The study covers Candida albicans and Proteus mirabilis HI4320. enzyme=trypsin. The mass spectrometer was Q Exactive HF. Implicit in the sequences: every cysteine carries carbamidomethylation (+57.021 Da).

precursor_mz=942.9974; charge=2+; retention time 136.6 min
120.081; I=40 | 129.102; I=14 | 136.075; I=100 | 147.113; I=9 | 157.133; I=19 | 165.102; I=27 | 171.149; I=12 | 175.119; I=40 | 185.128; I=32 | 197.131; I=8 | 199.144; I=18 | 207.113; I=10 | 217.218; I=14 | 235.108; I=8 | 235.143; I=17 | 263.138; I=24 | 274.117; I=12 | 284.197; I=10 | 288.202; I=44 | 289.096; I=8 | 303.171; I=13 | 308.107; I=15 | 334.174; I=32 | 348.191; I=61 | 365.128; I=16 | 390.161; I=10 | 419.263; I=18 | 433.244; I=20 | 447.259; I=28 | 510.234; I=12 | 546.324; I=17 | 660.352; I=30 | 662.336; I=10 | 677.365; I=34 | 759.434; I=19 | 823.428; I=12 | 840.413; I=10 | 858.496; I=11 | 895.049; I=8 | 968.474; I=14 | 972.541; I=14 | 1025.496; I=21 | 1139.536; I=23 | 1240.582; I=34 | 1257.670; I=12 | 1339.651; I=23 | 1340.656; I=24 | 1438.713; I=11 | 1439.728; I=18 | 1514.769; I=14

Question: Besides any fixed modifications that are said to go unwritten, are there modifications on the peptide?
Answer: No.

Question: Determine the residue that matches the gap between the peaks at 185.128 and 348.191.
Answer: Observed 163.063, residue mass 163.063, matched to tyrosine (Y).

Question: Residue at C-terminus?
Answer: Arginine, written R.

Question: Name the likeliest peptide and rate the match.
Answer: {"IAYVVVTNGGAYPYELR": "99%"}

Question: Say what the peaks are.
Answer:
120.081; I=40 [n/a] | 129.102; I=14 [n/a] | 136.075; I=100 [imm(Y)] | 147.113; I=9 [n/a] | 157.133; I=19 [a2] | 165.102; I=27 [n/a] | 171.149; I=12 [internal-VV-28] | 175.119; I=40 [y1] | 185.128; I=32 [b2] | 197.131; I=8 [n/a] | 199.144; I=18 [internal-VV] | 207.113; I=10 [internal-AY-28] | 217.218; I=14 [n/a] | 235.108; I=8 [internal-AY] | 235.143; I=17 [internal-YV-28] | 263.138; I=24 [internal-YV] | 274.117; I=12 [n/a] | 284.197; I=10 [n/a] | 288.202; I=44 [y2] | 289.096; I=8 [n/a] | 303.171; I=13 [n/a] | 308.107; I=15 [n/a] | 334.174; I=32 [internal-AYV] | 348.191; I=61 [b3] | 365.128; I=16 [n/a] | 390.161; I=10 [internal-PYE] | 419.263; I=18 [a4] | 433.244; I=20 [internal-AYVV] | 447.259; I=28 [b4] | 510.234; I=12 [n/a] | 546.324; I=17 [b5] | 660.352; I=30 [n/a] | 662.336; I=10 [n/a] | 677.365; I=34 [y5] | 759.434; I=19 [n/a] | 823.428; I=12 [n/a] | 840.413; I=10 [y6] | 858.496; I=11 [n/a] | 895.049; I=8 [n/a] | 968.474; I=14 [y8] | 972.541; I=14 [n/a] | 1025.496; I=21 [y9] | 1139.536; I=23 [y10] | 1240.582; I=34 [y11] | 1257.670; I=12 [n/a] | 1339.651; I=23 [y12] | 1340.656; I=24 [y12 13C] | 1438.713; I=11 [y13] | 1439.728; I=18 [y13 13C] | 1514.769; I=14 [n/a]

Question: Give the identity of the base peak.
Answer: m/z 136.075 is due to imm(Y), that is, the immonium ion of tyrosine.

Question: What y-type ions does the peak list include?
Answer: y1, y2, y5, y6, y8, y9, y10, y11, y12 and y13.